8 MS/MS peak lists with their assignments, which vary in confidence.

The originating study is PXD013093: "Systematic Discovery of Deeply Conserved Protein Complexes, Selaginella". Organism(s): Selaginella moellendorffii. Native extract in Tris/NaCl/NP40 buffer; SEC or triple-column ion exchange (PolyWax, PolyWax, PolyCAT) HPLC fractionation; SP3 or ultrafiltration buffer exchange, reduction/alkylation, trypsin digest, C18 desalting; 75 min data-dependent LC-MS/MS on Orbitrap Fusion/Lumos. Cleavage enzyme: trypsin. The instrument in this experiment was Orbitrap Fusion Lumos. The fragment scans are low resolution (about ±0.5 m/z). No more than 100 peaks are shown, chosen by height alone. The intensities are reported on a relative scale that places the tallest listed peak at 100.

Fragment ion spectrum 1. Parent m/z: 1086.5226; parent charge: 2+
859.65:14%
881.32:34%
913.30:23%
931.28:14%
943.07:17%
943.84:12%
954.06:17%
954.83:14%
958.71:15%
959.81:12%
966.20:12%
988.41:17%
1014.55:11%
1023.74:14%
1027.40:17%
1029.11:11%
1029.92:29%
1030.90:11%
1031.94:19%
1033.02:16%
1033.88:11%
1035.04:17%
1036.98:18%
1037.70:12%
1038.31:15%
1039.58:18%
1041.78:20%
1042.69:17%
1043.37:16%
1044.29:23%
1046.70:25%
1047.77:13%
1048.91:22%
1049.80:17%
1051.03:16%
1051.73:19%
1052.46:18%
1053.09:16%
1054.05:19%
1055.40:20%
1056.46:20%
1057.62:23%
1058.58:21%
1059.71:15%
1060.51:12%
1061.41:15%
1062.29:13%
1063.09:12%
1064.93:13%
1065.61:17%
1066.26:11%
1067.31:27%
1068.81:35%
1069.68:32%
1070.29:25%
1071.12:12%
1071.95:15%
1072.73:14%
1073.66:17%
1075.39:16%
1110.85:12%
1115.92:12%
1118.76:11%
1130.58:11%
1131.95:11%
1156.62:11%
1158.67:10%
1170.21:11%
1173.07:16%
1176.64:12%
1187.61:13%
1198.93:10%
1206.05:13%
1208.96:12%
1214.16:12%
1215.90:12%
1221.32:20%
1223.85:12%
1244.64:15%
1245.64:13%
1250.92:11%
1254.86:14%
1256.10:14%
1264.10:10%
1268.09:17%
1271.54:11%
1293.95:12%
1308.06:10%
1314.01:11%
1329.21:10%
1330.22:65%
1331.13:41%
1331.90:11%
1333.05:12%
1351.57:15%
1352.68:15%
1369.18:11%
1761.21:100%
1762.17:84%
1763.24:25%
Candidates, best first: no peptide assigned

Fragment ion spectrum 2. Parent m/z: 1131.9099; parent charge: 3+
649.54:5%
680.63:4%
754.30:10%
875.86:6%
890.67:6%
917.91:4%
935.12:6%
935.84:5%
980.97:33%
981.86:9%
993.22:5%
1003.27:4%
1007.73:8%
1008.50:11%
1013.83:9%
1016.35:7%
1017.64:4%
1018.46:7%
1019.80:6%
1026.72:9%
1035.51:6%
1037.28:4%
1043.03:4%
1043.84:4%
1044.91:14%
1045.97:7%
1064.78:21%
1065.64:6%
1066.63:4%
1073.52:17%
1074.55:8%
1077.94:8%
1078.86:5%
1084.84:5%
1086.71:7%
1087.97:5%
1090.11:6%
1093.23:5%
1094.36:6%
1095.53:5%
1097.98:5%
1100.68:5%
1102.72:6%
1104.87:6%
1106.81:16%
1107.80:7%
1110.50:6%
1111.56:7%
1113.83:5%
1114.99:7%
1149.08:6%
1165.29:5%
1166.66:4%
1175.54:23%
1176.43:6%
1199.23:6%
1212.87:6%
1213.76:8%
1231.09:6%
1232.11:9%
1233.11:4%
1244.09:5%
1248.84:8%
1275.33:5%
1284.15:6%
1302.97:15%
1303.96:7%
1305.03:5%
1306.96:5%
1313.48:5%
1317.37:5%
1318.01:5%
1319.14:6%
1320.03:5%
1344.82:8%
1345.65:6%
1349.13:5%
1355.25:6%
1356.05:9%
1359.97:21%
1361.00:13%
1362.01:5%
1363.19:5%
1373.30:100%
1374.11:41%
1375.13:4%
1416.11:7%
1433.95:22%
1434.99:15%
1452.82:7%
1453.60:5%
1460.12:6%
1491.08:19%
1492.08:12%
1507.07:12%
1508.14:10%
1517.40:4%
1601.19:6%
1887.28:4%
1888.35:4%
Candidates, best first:
1) LGSTGLEVSSLGFGGAPLGSVFGPVSEESAIESVR with an M+1 precursor (90%)
Mods: none; Elemental formula: C149H238N38O52; Explained intensity: 34%; Bonds covered: 13 of 34; Taxon: Selaginella moellendorffii
What each peak is:
m/z 890.67: y8
m/z 1019.80: y9
m/z 1106.81: y10
m/z 1302.97: y12
m/z 1359.97: y13
m/z 1507.07: y14
m/z 754.30: y14^2
m/z 875.86: y17^2
m/z 980.97: y19^2
m/z 1016.35: y20^2
m/z 1073.52: y22^2
m/z 1175.54: y24^2
m/z 1232.11: y25^2
m/z 1319.14: y27^2
m/z 1248.84: b13
m/z 1433.95: b16
m/z 1887.28: b21
m/z 1026.72: b11-18
m/z 1044.91: b11 or y21^2
m/z 1107.80: y10 13C
m/z 1303.96: y12 13C
m/z 1361.00: y13 13C
m/z 1434.99: b16 13C
m/z 1508.14: y14 13C
m/z 1888.35: b21 13C

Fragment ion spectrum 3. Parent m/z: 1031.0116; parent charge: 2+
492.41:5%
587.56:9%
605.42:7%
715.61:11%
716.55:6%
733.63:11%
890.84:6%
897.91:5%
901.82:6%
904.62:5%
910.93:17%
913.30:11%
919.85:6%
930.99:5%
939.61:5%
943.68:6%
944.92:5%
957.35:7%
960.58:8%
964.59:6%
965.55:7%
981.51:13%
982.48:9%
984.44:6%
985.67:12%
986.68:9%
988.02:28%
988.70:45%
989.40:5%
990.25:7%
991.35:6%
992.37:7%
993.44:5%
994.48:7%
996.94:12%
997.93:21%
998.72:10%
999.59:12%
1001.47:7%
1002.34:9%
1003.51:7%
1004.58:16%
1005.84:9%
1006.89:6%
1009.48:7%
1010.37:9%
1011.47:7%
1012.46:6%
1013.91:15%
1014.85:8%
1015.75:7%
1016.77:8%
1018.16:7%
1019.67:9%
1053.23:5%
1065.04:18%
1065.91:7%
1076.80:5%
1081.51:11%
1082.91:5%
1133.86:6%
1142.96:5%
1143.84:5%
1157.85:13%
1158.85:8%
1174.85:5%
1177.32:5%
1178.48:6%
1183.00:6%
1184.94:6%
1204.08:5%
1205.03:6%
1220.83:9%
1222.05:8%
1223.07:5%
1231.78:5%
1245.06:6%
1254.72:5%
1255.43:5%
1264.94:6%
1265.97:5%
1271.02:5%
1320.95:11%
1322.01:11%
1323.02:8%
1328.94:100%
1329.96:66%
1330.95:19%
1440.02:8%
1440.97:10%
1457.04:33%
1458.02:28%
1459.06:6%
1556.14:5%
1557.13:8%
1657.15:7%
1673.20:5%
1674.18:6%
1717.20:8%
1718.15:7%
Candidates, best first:
1) LQYTVQPM(ox)VW(diox)FGAFPTK (85%)
Mods: oxidation on M8 and dioxidation on W10; Elemental formula: C98H141N21O26S; Mass error: +0.4 ppm; Explained intensity: 34%; Bonds covered: 8 of 16
What each peak is:
m/z 492.41: y4
m/z 985.67: y8
m/z 1231.78: y10
m/z 1328.94: y11
m/z 1457.04: y12
m/z 1657.15: y14
m/z 910.93: y15^2
m/z 605.42: b5
m/z 733.63: b6
m/z 1076.80: b9
m/z 1717.20: b14
m/z 587.56: b5-18
m/z 715.61: b6-18
m/z 960.58: b8-17
m/z 986.68: y8 13C
m/z 1329.96: y11 13C
m/z 1458.02: y12 13C
m/z 1718.15: b14 13C

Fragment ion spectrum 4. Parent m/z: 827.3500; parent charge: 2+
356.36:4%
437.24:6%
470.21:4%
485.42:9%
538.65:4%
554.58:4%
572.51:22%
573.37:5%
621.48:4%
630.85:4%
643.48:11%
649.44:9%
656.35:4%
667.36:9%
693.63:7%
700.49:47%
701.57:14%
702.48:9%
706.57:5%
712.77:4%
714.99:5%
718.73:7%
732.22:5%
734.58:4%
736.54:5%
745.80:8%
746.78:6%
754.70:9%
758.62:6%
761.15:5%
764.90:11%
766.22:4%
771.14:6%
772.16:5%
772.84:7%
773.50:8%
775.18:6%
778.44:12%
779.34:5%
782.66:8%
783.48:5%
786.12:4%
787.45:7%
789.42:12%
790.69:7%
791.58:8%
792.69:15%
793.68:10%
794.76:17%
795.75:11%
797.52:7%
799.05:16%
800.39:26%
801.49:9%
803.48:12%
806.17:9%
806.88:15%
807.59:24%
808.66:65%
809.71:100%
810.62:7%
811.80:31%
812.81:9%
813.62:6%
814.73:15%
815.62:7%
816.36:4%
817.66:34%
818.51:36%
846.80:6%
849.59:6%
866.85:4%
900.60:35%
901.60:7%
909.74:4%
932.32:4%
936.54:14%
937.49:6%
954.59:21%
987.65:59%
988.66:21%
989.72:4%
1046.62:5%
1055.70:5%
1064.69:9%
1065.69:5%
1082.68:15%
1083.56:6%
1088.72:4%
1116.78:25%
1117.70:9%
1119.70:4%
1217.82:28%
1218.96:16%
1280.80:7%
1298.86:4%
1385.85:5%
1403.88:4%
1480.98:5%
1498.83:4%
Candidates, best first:
1) YSGETESAEGASESLH (99%)
Mods: none; Elemental formula: C67H100N18O31; Mass error: +3.2 ppm; Explained intensity: 42%; Bonds covered: 11 of 15
What each peak is:
m/z 356.36: y3
m/z 485.42: y4
m/z 572.51: y5
m/z 643.48: y6
m/z 700.49: y7
m/z 900.60: y9
m/z 987.65: y10
m/z 1116.78: y11
m/z 1217.82: y12
m/z 1403.88: y14
m/z 667.36: b6
m/z 954.59: b9
m/z 1082.68: b11
m/z 1298.86: b13
m/z 1498.83: b15
m/z 649.44: b6-18
m/z 736.54: b7-18
m/z 807.59: b8-18
m/z 936.54: b9-18
m/z 1064.69: b11-18
m/z 1280.80: b13-18
m/z 797.52: a8
m/z 818.51: prec-18^2
m/z 573.37: y5 13C
m/z 701.57: y7 13C
m/z 901.60: y9 13C
m/z 937.49: b9-18 13C
m/z 988.66: y10 13C
m/z 1065.69: b11-18 13C
m/z 1083.56: b11 13C
m/z 1117.70: y11 13C
m/z 1218.96: y12 13C

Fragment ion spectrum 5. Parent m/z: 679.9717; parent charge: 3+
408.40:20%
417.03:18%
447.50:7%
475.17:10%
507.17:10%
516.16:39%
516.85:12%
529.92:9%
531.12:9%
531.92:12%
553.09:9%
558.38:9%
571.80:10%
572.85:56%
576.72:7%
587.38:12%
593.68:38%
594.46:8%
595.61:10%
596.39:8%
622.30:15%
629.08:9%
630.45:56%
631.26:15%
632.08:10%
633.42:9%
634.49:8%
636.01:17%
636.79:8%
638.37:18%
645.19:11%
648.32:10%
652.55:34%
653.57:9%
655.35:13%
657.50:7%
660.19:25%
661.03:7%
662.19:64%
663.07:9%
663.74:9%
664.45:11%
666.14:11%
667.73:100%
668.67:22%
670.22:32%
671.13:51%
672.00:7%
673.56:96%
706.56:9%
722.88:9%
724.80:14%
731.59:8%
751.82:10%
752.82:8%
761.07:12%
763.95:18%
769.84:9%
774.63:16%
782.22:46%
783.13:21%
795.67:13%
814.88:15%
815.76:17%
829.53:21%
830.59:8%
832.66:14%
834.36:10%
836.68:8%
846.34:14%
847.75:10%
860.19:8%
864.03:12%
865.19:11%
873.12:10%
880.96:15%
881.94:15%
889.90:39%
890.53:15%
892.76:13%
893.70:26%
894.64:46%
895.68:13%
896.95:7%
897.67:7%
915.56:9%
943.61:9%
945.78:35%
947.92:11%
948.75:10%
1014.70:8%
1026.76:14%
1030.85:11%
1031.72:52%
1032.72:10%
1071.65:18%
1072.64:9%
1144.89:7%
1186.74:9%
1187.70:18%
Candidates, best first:
1) EESKDEELEDQEQ(deam)GDKK with an M+1 precursor (45%)
2) EESKDEELEDQ(deam)EQGDKK with an M+1 precursor (30%)
3) EESKDEELEDQEQGDKK with an M+2 precursor (15%)
Deamidation and a 13C precursor both add about 1 Da.
Taxon: Selaginella moellendorffii
What each peak is (top candidate):
m/z 447.50: y4
m/z 724.80: y12^2
m/z 782.22: y13^2
m/z 846.34: y14^2
m/z 889.90: y15^2
m/z 731.59: b12^2
m/z 881.94: b15^2
m/z 945.78: b16^2
m/z 593.68: y15^3 or b10-18^2
m/z 673.56: prec-18^3

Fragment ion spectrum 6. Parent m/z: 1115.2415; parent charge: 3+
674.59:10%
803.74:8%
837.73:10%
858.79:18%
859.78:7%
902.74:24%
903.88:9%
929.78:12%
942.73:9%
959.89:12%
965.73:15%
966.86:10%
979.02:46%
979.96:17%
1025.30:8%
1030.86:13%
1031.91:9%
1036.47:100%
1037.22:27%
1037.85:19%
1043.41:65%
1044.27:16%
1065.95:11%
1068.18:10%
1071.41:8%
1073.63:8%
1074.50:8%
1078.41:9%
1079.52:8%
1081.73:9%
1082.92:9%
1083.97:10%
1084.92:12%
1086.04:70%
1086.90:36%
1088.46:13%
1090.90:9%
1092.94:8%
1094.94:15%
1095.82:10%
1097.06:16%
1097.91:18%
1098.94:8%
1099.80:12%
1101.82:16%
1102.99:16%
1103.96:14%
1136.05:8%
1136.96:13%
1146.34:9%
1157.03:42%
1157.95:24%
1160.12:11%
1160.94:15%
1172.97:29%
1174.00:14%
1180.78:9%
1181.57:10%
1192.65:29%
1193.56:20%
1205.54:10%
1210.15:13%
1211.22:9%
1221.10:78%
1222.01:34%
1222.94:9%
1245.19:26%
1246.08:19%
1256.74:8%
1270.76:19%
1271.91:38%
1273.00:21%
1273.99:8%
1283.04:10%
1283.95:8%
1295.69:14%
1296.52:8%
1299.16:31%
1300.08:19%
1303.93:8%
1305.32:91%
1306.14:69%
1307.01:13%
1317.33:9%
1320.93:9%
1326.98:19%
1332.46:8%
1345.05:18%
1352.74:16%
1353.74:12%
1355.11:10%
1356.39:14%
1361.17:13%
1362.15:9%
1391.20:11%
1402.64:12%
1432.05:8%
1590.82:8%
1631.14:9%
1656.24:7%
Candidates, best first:
1) DVALYALGVGAAAVDPIDPVELSYVYHPN(deam)GQK with an M+1 precursor (25%)
What each peak is:
m/z 979.02: y17^2
m/z 1036.47: y18^2
m/z 1086.04: y19^2
m/z 1157.03: y21^2
m/z 1221.10: y23^2
m/z 1270.76: y24^2
m/z 1299.16: y25^2
m/z 803.74: b8
m/z 902.74: b9
m/z 1030.86: b11
m/z 1101.82: b12
m/z 1271.91: b14
m/z 903.88: b9 13C
m/z 1031.91: b11 13C
m/z 1273.00: b14 13C

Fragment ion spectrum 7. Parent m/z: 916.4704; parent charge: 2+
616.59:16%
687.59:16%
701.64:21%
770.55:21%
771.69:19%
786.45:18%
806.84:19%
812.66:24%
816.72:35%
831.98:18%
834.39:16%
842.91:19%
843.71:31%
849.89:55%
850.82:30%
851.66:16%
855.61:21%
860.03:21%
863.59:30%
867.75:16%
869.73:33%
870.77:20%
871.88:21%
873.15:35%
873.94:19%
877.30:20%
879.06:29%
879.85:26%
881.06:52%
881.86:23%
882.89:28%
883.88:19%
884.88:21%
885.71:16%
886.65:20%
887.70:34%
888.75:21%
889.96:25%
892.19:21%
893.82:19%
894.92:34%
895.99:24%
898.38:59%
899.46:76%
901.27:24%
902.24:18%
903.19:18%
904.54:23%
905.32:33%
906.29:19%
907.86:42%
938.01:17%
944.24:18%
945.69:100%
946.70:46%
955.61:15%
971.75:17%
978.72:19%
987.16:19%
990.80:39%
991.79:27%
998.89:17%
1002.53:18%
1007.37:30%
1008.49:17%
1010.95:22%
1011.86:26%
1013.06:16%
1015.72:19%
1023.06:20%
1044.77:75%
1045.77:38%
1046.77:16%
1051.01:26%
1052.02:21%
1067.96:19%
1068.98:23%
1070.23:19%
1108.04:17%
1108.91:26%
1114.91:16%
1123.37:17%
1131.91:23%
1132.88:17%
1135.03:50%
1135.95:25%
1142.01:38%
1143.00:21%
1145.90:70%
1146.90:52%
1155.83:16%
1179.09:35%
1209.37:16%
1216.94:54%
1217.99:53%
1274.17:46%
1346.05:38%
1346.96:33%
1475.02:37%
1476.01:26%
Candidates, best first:
1) FPIEEATVEDIQEALK (99%)
Mods: none; Elemental formula: C82H130N18O29; Mass error: +0.6 ppm; Explained intensity: 30%; Bonds covered: 8 of 15; Taxon: Selaginella moellendorffii
What each peak is:
m/z 701.64: y6
m/z 816.72: y7
m/z 945.69: y8
m/z 1044.77: y9
m/z 1145.90: y10
m/z 1216.94: y11
m/z 1346.05: y12
m/z 1475.02: y13
m/z 616.59: b5
m/z 687.59: b6
m/z 887.70: b8
m/z 770.55: b7-18
m/z 869.73: b8-18
m/z 907.86: prec-18^2
m/z 870.77: b8-18 13C
m/z 888.75: b8 13C
m/z 946.70: y8 13C
m/z 1045.77: y9 13C
m/z 1146.90: y10 13C
m/z 1346.96: y12 13C
m/z 1476.01: y13 13C

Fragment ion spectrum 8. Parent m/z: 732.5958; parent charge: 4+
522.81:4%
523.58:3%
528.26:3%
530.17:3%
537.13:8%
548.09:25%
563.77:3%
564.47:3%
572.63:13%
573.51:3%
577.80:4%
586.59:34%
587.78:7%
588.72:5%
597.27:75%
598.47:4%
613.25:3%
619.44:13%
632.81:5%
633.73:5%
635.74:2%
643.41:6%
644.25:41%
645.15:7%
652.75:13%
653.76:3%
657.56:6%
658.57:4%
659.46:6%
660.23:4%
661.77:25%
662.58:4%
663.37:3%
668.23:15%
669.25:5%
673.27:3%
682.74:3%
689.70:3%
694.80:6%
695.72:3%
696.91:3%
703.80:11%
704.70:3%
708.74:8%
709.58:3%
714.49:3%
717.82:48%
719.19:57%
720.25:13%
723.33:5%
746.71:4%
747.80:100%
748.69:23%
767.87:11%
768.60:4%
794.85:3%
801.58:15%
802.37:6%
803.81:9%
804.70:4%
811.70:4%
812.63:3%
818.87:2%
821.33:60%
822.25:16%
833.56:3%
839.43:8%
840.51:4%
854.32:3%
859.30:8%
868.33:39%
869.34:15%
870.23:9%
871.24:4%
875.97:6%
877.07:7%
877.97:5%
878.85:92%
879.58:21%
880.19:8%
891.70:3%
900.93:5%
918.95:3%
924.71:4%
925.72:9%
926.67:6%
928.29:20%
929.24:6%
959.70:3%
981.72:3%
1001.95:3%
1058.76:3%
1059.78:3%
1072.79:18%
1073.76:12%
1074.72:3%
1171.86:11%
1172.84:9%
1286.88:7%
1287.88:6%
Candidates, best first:
1) GGLALNHDFFVDFGDEPN(deam)GPALAHEMR (90%)
Mods: deamidation on N18; Elemental formula: C130H187N35O41S; Mass error: +6.7 ppm; Explained intensity: 57%; Bonds covered: 9 of 26; Taxon: Selaginella moellendorffii
What each peak is:
m/z 643.41: y5
m/z 597.27: y11^2
m/z 661.77: y12^2
m/z 719.19: y13^2
m/z 747.80: y14^2
m/z 821.33: y15^2
m/z 548.09: y15^3
m/z 878.85: y16^2
m/z 928.29: y17^2
m/z 619.44: y17^3
m/z 801.58: y21^3
m/z 537.13: b10^2
m/z 644.25: b12^2
m/z 803.81: b15^2
m/z 868.33: b16^2
m/z 586.59: b11^2 or y16^3
m/z 717.82: b13^2 or y19^3